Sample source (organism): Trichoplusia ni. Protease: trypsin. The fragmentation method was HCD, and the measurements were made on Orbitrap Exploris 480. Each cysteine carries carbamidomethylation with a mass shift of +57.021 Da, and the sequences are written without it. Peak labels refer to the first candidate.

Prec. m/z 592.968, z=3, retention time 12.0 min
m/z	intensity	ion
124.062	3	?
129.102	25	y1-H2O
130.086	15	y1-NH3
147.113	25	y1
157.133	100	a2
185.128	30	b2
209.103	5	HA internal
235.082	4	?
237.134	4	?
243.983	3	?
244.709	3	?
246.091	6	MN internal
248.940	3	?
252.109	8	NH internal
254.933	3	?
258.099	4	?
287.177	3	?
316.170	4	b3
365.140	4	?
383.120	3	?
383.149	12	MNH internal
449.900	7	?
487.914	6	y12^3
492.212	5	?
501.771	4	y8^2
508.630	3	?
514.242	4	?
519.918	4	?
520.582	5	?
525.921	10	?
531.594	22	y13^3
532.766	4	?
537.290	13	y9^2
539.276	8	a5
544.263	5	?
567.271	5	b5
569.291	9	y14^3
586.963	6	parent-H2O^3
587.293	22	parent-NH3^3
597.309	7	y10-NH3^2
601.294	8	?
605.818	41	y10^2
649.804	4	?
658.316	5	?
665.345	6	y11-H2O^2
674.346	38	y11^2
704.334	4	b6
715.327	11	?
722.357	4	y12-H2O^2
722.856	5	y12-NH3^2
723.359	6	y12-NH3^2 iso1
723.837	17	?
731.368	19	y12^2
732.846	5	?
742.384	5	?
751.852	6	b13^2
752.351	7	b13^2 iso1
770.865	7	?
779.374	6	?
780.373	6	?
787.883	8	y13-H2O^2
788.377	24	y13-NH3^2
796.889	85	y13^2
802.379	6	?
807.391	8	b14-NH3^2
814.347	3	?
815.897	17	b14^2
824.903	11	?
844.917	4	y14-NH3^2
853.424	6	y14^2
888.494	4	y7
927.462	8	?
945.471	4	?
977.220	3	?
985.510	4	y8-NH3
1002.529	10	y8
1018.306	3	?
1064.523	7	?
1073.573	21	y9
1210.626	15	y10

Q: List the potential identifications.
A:
1) AIMNHHANAEREQKK (high)